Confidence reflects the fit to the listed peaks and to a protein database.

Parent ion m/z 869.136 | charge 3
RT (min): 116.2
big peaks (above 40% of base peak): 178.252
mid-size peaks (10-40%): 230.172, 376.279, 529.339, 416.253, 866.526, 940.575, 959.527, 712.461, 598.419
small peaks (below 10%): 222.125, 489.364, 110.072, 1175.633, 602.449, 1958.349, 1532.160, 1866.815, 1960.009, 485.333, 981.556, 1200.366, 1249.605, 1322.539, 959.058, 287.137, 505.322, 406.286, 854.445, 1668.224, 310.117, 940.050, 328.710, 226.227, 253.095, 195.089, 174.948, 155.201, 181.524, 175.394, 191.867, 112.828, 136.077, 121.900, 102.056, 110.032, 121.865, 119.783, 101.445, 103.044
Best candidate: [TMT6plex]-WLPFEGLEGTAGHDFTLEK[TMT6plex]
Certainty: fairly confident
Calculated mass: 2604.3630 Da
Intensity explained: 34%
Bonds covered: 8 of 18
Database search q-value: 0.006
Source protein: Fumarylacetoacetate (FAA) hydrolase (Dhaf_1979, B8FRA4)
Protein's organism: Desulfitobacterium hafniense
Precursor neutral mass: 2604.386 Da
Residues the ladder does not order: P3-G6, L7-A11, G12-H13, F15-L17
Ion assignments: cleaved tag = 230.172, y1 = 376.279, b2 = 529.339, b1 = 416.253, y5 = 866.526, b6 = 959.527, Imm-H = 110.072, y8 = 1175.633, y6 = 981.556, int(GTAG) = 287.137, y2 = 505.322, int(GHD) = 310.117, Imm-E = 102.056

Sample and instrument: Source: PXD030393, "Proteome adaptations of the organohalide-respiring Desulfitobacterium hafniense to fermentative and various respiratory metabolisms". Sample species: Desulfitobacterium hafniense DCB-2. Sample details: strain: DCB-2; material: cells; extract: OFF-Gel peptide fraction; fraction: 02. The peptides result from digestion with trypsin. MS instrument: Orbitrap Fusion Lumos | fragmentation: HCD.